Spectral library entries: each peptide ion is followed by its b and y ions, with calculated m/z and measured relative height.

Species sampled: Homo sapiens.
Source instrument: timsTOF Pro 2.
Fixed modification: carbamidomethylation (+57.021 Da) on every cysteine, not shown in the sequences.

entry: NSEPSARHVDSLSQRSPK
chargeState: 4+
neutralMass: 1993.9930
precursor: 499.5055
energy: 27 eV
peak_mz: [351.698,451.756,487.299,615.357,702.389,740.903,784.419,815.473,902.505,1017.532]
int: [79.9,58.3,61.8,41.2,45.7,83.9,43.7,37.2,100.0,46.7]
assignment: ["y6^2","y8^2","y4","y5","y6","y13^2","y14^2","y7","y8","y9"]

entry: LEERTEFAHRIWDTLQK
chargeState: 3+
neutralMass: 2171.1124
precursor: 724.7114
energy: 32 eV
peak_mz: [275.171,489.303,635.320,707.883,758.368,842.416,892.939,903.493,949.481,1013.511]
int: [33.1,60.2,89.5,60.2,60.9,100.0,76.7,61.7,75.9,48.1]
assignment: ["y2","y4","b10^2","y11^2","b6","b13^2","b14^2","y7","b15^2","b16^2"]

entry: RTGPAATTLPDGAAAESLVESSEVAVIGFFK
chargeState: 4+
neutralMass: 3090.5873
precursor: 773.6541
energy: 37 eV
peak_mz: [315.178,378.704,412.230,441.250,483.267,498.271,554.305,569.796,605.315,611.355,640.833,655.352,676.352,706.377,710.424,756.400,781.461,784.389,869.484,880.529,890.465,954.987,966.537,1009.572,1063.536,1081.564,1096.604,1112.063,1138.585,1168.605,1183.636,1209.622,1280.659,1312.678,1411.747]
int: [18.9,87.4,37.1,61.6,47.8,72.9,34.6,79.9,100.0,91.8,97.5,50.3,83.6,40.3,47.8,76.7,62.9,75.5,97.5,93.7,73.6,50.9,28.3,42.1,47.8,30.8,36.5,52.2,13.2,43.4,37.1,6.3,30.8,52.8,28.3]
assignment: ["b3","b8^2","b4","y3","b5","y4","b6","b12^2","b13^2","y5","b14^2","b7","b15^2","y13^2","y6","b8","y7","b17^2","b9","y8","b19^2","b20^2","b10","y9","y21^2","b11","y10","y22^2","b12","y23^2","y11","b13","b14","y12","y13"]

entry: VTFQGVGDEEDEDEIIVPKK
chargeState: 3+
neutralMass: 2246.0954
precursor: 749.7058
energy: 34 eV
peak_mz: [372.261,471.287,471.329,476.250,533.272,535.808,584.413,593.322,632.340,657.843,689.362,697.497,722.364,804.389,808.388,826.540,857.923,886.433,933.431,941.567,950.463,1023.997,1062.474,1070.609,1074.521,1177.501,1185.636,1558.748,1615.770]
int: [100.0,39.1,54.9,30.1,16.9,45.5,30.8,69.9,39.5,61.7,24.1,7.1,29.3,15.0,85.0,36.5,26.3,82.7,9.4,16.9,25.6,25.6,16.9,31.6,60.9,24.8,18.8,7.5,14.7]
assignment: ["y3","y8^2","y4","b4","b5","y9^2","y5","y10^2","b6","y11^2","b7","y6","y12^2","b8","y14^2","y7","y15^2","y16^2","b9","y8","y17^2","y18^2","b10","y9","y19^2","b11","y10","y13","y14"]

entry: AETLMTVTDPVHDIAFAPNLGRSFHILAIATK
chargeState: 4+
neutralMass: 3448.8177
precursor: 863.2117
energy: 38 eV
peak_mz: [302.135,415.219,503.319,546.259,616.403,647.307,648.319,746.375,819.478,847.423,854.996,928.531,962.450,1020.591,1069.035,1078.105,1100.646,1196.168,1244.695,1352.732]
int: [100.0,44.9,38.3,40.1,21.6,69.1,37.9,24.2,49.8,21.6,41.0,63.9,26.9,48.9,16.3,53.3,12.8,35.7,26.9,27.3]
assignment: ["b3","b4","y5","b5","y6","b6","b12^2","b7","y15^2","b8","y16^2","y17^2","b9","y19^2","b20^2","y20^2","y10","y22^2","y23^2","y25^2"]

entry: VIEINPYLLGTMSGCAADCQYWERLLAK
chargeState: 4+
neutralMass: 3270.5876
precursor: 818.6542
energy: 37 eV
peak_mz: [455.286,569.329,666.382,741.364,776.882,812.401,829.445,892.416,915.541,920.927,942.529,964.443,1029.963,1055.614,1078.604,1080.487,1108.998,1112.635,1165.540]
int: [55.6,42.6,28.7,65.0,39.9,44.4,28.2,57.9,41.3,36.8,39.5,100.0,28.7,15.2,34.1,37.2,41.3,21.1,50.7]
assignment: ["b4","b5","b6","y11^2","y12^2","y13^2","b7","y14^2","y7","y15^2","b8","y16^2","y17^2","b9","y8","y18^2","y19^2","b10","y20^2"]

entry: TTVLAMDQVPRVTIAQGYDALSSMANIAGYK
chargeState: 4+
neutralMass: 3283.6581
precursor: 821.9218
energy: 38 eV
peak_mz: [302.171,310.176,367.198,415.255,438.235,477.739,486.292,521.255,551.319,617.333,656.358,665.362,706.882,736.399,763.424,780.872,798.943,860.418,862.972,867.439,891.483,954.471,959.487,1030.528,1041.503,1066.046,1154.587,1163.597,1209.620,1212.641,1311.709,1334.674,1340.651,1503.715,1525.841]
int: [33.3,27.3,38.9,100.0,41.0,53.4,29.9,48.7,32.1,47.4,43.2,45.3,47.9,97.0,43.2,39.3,37.2,40.2,54.7,49.1,62.8,24.8,31.2,36.7,41.9,52.1,15.0,36.7,20.9,49.6,20.9,39.3,9.0,23.5,11.1]
assignment: ["b3","y2","y3","b4","y4","y9^2","b5","y10^2","y5","b6","b12^2","y6","b13^2","y7","b14^2","y15^2","b15^2","b8","b16^2","y8","b17^2","y9","b9","b19^2","y10","b20^2","y11","y22^2","b23^2","b11","b12","y25^2","y13","y14","b14"]

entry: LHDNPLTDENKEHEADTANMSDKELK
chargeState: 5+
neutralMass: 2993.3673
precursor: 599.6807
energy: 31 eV
peak_mz: [366.177,480.220,482.742,517.334,577.273,632.361,690.357,719.393,726.338,850.434,906.432,964.477,1035.514,1153.016]
int: [7.7,100.0,38.4,29.7,35.0,28.2,22.6,21.4,44.6,36.8,12.7,14.2,51.7,30.0]
assignment: ["b3","b4","y8^2","y4","b5","y5","b6","y6","y13^2","y7","b8","y8","y9","y20^2"]

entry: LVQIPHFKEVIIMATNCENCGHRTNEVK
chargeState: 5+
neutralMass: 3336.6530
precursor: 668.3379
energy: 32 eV
peak_mz: [341.218,546.814,596.348,652.890,688.414,746.416,752.325,774.952,809.346,859.870,883.474,895.389,960.909,1017.451,1092.620]
int: [62.6,68.4,53.2,78.4,74.8,47.5,87.8,80.6,77.7,100.0,33.8,55.4,90.6,30.2,18.7]
assignment: ["b3","b9^2","b10^2","b11^2","b6","y6","y12^2","b13^2","y13^2","y14^2","y7","y15^2","y16^2","y17^2","b9"]

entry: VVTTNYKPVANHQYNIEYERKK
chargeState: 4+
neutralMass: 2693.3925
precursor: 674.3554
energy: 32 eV
peak_mz: [362.211,431.309,537.303,621.828,685.857,723.415,754.386,811.408,852.457,865.436,944.987,965.541,1002.562,1009.034,1079.584,1090.566,1242.648]
int: [52.9,43.6,35.3,42.2,43.1,33.8,58.8,55.9,49.0,39.2,100.0,37.3,21.6,40.2,38.2,30.4,28.9]
assignment: ["y5^2","y3","b10^2","y9^2","y10^2","y5","y11^2","y12^2","y6","b15^2","y15^2","y7","b9","y16^2","y8","y17^2","y9"]